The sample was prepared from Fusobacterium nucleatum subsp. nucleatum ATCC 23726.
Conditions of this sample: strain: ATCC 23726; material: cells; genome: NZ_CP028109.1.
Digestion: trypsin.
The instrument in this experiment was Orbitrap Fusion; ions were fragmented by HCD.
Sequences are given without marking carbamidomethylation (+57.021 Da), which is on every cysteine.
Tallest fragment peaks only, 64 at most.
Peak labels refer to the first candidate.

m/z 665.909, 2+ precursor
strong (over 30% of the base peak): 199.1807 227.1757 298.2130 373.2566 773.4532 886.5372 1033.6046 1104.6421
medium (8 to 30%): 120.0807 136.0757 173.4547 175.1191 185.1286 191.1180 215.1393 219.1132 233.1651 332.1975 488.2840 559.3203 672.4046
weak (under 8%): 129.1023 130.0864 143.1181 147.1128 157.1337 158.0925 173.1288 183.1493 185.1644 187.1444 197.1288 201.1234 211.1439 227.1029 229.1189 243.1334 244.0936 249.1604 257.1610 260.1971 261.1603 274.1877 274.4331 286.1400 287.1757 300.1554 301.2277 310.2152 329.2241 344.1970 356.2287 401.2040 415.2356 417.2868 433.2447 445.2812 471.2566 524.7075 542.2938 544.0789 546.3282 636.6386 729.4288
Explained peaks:
| m/z | ion |
|---|---|
| 175.1191 | y(1) +R |
| 274.1877 | y(2) +V |
| 373.2566 | y(3) +V |
| 488.2840 | y(4) +D |
| 559.3203 | y(5) +A |
| 672.4046 | y(6) +L |
| 773.4532 | y(7) +T |
| 886.5372 | y(8) +I |
| 1033.6046 | y(9) +F |
| 1104.6421 | y(10) +A |
| 227.1757 | b(2) +LI |
| 298.2130 | b(3) +A |
| 445.2812 | b(4) +F |
| 158.0925 | y(1)-NH3 |
| 257.1610 | y(2)-NH3 |
| 356.2287 | y(3)-NH3 |
| 471.2566 | y(4)-NH3 |
| 542.2938 | y(5)-NH3 |
| 199.1807 | a(2) |
| 417.2868 | a(4) |
| 157.1337 | int. IA-CO |
| 185.1286 | int. IA |
| 187.1444 | int. IT-CO |
| 191.1180 | int. AF-CO |
| 197.1288 | int. IT-H2O |
| 215.1393 | int. IT |
| 219.1132 | int. AF |
| 233.1651 | int. FI-CO |
| 261.1603 | int. FI |
| 286.1400 | int. ADV |
| 300.1554 | int. LAD |
| 332.1975 | int. IAF |
| 401.2040 | int. TLAD |
| 433.2447 | int. AFIT |
| 120.0807 | Imm-F |
Sequence: LIAFITLADVVR
Probability: 99%
Mods: none; Matched intensity: 85%; Bonds covered: 10 of 11; From protein: Copper-exporting ATPase (HMPREF0397_0396, D5RB11); Observed mass: 1329.803 Da; Stretches of unproven order: none